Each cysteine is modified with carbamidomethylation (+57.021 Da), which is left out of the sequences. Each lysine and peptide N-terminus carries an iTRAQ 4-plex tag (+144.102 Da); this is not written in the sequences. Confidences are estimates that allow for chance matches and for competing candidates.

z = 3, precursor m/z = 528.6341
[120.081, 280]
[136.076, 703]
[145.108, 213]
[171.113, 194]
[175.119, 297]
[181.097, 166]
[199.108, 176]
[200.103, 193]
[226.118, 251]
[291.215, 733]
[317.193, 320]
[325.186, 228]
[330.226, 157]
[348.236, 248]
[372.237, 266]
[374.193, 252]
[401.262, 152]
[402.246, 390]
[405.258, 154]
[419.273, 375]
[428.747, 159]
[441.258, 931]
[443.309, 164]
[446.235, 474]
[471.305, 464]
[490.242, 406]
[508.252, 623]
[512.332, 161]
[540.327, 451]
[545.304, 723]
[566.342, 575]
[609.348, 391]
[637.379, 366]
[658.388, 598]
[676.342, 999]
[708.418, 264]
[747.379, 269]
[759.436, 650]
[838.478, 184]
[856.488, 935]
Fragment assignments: y1 at 175.119 | y3 at 317.193 | y4 at 446.235 | y5 at 545.304 | y6 at 658.388 | y7 at 759.436 | y8 at 856.488 | y8++ at 428.747 | b3 at 441.258 | b4 at 540.327 | y8-H2O at 838.478 | b5-H2O at 609.348 | a4 at 512.332 | PQV internal at 325.186 | tag ion at 145.108
Interpretation: APQVSTPTLVEAAR (high, 99%)
Modifications: only the fixed ones; Calculated monoisotopic mass: 1582.8801 Da; Error: +0.3 ppm; Cleavages seen: 9 of 13; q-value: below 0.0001; Neutral mass: 1582.880 Da; Residues whose order the peaks leave open: A1-Q3, S5-T6

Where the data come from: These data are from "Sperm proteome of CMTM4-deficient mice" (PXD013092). Organism: Mus musculus. Sample details: material: sperm; itraq mix: Cmtm4 knockout and wild type. For digestion, trypsin was used. MS/MS acquired on Q Exactive.